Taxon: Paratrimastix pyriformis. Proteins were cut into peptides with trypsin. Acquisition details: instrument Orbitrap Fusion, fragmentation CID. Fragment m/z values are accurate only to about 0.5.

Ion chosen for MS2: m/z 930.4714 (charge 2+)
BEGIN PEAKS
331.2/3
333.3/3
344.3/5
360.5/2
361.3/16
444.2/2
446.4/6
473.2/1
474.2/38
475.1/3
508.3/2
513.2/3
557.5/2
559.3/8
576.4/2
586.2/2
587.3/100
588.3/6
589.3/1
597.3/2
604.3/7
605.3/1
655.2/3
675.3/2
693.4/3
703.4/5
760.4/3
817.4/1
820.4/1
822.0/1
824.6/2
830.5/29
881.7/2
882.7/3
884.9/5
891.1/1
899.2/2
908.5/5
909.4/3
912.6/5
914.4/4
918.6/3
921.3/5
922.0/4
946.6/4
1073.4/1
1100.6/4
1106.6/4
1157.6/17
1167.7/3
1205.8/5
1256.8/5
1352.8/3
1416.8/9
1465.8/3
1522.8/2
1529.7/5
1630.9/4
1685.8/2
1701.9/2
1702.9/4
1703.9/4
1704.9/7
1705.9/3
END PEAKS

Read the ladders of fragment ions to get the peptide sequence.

Since the precursor at m/z 930.4714 has charge 2+, its neutral mass is 1858.928 Da.

Reading the y ions from the C-terminus, with water plus a proton (19.018) as the start:
y(n) 508.3: +489.3 = residues left unassigned
y(n) 914.4: +406.1 = residues left unassigned
y(n) 1100.6: +186.2 = a gap that fits W, or A + D, or E + G, or S + V (order open)
y(n) 1157.6: +57.0 = G
y(n) 1256.8: +99.2 = V
y(n) 1416.8: +160.0 = C(+57.02)
y(n) 1529.7: +112.9 = L/I
Last y ion to whole peptide (MH+): 330.2 = T with the terminal +229.16

b series, read from the N-terminus, beginning at a proton (1.007):
b1 331.2: +330.2 = T with the terminal +229.16
b3 604.3: +273.1 = a gap that fits C(+57.02) + L/I, or S + W (order open)
b4 703.4: +99.1 = V
b5 760.4: +57.0 = G
b6 817.4: +57.0 = G
b7 946.6: +129.2 = E
b8 1106.6: +160.0 = C(+57.02)
b9 1205.8: +99.2 = V
b10 1352.8: +147.0 = F
b11 1465.8: +113.0 = L/I
b12 1522.8: +57.0 = G
b13 1685.8: +163.0 = Y
Beyond the last b ion, up to the whole peptide (MH+, less water): 156.1 = R

The sequence assigned to this spectrum is (+229.16)-TLC(+57.02)VGGEC(+57.02)VFLGYR, and its computed mass is 1858.927 Da. Caveat: nothing in these steps tells L from I.

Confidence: 0.99
Interpreted peaks: 331.2 [b1], 508.3 [y4], 576.4 [a3], 587.3 [b3-NH3], 588.3 [b3-NH3 13C], 604.3 [b3], 605.3 [b3 13C], 703.4 [b4], 760.4 [b5], 817.4 [b6], 914.4 [y7], 918.6 [a7], 946.6 [b7], 1100.6 [y9], 1106.6 [b8], 1157.6 [y10], 1205.8 [b9], 1256.8 [y11], 1352.8 [b10], 1416.8 [y12], 1465.8 [b11], 1522.8 [b12], 1529.7 [y13], 1685.8 [b13]